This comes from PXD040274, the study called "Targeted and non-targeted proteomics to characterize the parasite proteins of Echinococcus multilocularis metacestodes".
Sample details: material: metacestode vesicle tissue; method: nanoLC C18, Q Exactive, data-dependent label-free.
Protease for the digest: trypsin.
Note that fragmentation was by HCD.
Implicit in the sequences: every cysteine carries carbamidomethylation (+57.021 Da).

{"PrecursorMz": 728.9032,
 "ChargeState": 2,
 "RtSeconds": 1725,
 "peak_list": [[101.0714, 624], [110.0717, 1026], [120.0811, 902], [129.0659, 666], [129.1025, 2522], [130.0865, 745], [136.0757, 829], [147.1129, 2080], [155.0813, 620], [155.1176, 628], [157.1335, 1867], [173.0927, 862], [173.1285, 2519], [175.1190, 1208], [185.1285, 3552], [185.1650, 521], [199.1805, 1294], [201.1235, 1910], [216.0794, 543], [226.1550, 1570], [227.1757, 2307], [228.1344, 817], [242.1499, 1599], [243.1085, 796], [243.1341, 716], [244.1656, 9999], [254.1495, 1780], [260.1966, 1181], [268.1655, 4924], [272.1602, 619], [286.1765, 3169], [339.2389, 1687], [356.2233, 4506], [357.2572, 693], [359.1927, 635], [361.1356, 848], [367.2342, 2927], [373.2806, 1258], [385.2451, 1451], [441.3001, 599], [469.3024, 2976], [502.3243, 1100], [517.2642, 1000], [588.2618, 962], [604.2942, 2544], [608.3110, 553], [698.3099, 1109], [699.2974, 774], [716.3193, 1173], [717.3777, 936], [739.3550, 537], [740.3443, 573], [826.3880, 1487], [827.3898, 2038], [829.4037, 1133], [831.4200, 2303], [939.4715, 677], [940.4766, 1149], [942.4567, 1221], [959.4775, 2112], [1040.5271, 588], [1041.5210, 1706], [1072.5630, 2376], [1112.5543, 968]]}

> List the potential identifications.
IATVIQNISSADPK [0.99]

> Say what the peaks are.
y1 147.1129, y2 244.1656, y3 359.1927, y5 517.2642, y6 604.2942, y7 717.3777, y8 831.4200, y9 959.4775, y10 1072.5630, b2 185.1285, b3 286.1765, b4 385.2451, y1-H2O 129.1025, y1-NH3 130.0865, y2-H2O 226.1550, y9-NH3 942.4567, b3-H2O 268.1655, b4-H2O 367.2342, a2 157.1335, internal-AT-H2O 155.0813, internal-AT 173.0927, internal-TV-CO 173.1285, internal-TV 201.1235, internal-NI 228.1344, internal-IQ 242.1499, internal-QN 243.1085, internal-ATV-H2O 254.1495, internal-ATV 272.1602, internal-SSAD 361.1356, imm Q 101.0714

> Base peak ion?
mz=244.1656; ion=y2; description=the last 2 residues (PK), charge 1+